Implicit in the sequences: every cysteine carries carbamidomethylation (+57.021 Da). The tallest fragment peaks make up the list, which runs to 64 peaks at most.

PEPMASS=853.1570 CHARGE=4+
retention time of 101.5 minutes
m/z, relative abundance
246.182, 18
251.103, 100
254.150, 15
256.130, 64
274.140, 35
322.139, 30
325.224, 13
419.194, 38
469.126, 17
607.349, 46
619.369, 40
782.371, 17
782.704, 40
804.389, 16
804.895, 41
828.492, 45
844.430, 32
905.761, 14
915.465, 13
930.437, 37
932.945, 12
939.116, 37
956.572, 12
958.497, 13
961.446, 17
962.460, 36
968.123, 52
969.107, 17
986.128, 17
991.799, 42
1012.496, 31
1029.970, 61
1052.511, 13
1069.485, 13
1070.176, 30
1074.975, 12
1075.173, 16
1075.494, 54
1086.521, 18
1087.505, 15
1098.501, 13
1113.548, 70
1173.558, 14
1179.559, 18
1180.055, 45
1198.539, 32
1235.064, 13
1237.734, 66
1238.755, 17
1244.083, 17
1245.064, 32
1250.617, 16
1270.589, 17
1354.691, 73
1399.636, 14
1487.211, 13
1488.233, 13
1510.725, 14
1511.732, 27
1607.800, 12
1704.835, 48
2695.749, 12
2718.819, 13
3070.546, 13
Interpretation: SVSYASTNLEWLHGCPPPYHTFEEPTYVK
Match probability: 99%
Other candidates: none
Formula: C157H221N37O47S
Theoretical neutral mass: 3408.5761 Da
Precursor error: +6.7 ppm
Matched intensity: 50%
Bond coverage: 19 of 28
Assignments: 246.182: y2, 251.103: SY internal, 256.130: b3-H2O, 274.140: b3, 322.139: SYA internal, 419.194: b4-H2O, 607.349: y5, 804.389: y13(2+), 932.945: y15(2+), 939.116: y23(3+), 961.446: y16(2+), 968.123: y24(3+), 991.799: y25(3+), 1012.496: y8, 1029.970: y17(2+), 1075.173: y27(3+), 1086.521: y18(2+), 1113.548: y9, 1179.559: y19(2+), 1180.055: y19(2+) isotope, 1235.064: y20-H2O(2+), 1244.083: y20(2+), 1250.617: y10, 1399.636: y23-NH3(2+), 1487.211: y25(2+), 1510.725: y12, 1607.800: y13, 1704.835: y14

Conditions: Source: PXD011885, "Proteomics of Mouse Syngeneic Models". Material from Mus musculus was analysed. Recorded for this sample: strain: RENCA; tumor type: renal cancer; extract: membrane-enriched fraction. Proteolytic enzyme: trypsin. Instrument: Q Exactive, HCD.